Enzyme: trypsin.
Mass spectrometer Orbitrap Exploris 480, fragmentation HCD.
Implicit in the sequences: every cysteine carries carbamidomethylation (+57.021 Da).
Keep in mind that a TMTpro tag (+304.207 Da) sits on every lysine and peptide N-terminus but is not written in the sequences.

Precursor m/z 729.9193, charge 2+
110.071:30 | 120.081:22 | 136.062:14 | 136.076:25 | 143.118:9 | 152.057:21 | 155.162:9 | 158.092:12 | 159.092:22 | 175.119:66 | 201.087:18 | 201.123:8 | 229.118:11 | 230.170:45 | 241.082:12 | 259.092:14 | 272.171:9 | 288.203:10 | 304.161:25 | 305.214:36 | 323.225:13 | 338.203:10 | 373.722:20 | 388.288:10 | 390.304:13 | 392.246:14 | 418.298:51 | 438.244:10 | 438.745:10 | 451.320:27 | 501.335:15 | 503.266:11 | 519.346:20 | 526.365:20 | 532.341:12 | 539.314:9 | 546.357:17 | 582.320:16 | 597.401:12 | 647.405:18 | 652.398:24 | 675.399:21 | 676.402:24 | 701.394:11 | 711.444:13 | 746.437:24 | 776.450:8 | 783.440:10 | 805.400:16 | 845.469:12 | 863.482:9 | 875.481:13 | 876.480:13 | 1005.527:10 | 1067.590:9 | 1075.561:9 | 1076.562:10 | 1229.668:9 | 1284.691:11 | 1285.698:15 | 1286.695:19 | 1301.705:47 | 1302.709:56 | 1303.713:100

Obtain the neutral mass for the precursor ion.
First m/z − 1.00728, then × 2: 1457.824 Da.

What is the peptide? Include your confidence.
SFIMSSTLIR
Estimated confidence: 0.99
Other contenders: none

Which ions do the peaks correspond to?
120.081 [immonium F] | 158.092 [y1-NH3] | 175.119 [y1] | 288.203 [y2] | 305.214 [whole tag] | 392.246 [b1] | 539.314 [b2] | 652.398 [b3] | 676.402 [y6] | 783.440 [b4] | 1067.590 [y9]

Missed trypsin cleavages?
It has none.

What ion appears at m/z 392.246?
The peak at m/z 392.246 is b1: the first residue (S), charge 1+.